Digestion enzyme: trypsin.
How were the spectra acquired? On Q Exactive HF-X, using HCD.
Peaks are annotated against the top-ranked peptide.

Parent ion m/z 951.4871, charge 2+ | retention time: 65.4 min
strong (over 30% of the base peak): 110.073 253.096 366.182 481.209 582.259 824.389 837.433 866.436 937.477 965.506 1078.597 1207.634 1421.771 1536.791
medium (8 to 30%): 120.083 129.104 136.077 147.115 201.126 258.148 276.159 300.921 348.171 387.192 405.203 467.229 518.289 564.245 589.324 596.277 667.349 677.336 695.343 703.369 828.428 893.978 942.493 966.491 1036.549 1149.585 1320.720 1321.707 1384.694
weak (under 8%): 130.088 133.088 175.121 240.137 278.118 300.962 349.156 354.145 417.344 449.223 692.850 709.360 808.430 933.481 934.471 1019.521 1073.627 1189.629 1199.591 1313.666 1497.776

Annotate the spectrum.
[(147.115, "y1 +K"), (276.159, "y2 +E"), (405.203, "y3 +E"), (518.289, "y4 +L"), (589.324, "y5 +A"), (703.369, "y6 +N"), (866.436, "y7 +Y"), (965.506, "y8 +V"), (1078.597, "y9 +I"), (1207.634, "y10 +E"), (1320.720, "y11 +L"), (1421.771, "y12 +T"), (1536.791, "y13 +D"), (837.433, "y14^2+ +H"), (893.978, "y15^2+ +I"), (366.182, "b3 +DIH"), (481.209, "b4 +D"), (582.259, "b5 +T"), (695.343, "b6 +L"), (824.389, "b7 +E"), (937.477, "b8 +I"), (1036.549, "b9 +V"), (1384.694, "b12 +YNA"), (692.850, "b12^2+"), (1497.776, "b13 +L"), (129.104, "y1-18"), (130.088, "y1-17"), (258.148, "y2-18"), (387.192, "y3-18"), (1189.629, "y10-18"), (828.428, "y14-18^2+"), (348.171, "b3-18"), (564.245, "b5-18"), (677.336, "b6-18"), (201.126, "a2"), (667.349, "a6"), (942.493, "precursor-18^2+"), (253.096, "int HD"), (278.118, "int YN"), (349.156, "int YNA"), (354.145, "int HDT"), (467.229, "int IHDT"), (110.073, "immonium H"), (136.077, "immonium Y")]

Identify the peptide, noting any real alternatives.
DIHDTLEIVYNALEEK
Match probability: 0.99

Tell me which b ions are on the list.
b3, b4, b5, b6, b7, b8, b9, b12 and b13.

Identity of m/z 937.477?
Identity of m/z 937.477: b8 - the first 8 residues (DIHDTLEI), charge 1+.

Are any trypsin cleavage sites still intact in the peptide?
Zero missed sites.

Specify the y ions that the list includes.
y1, y2, y3, y4, y5, y6, y7, y8, y9, y10, y11, y12, y13, y14 and y15.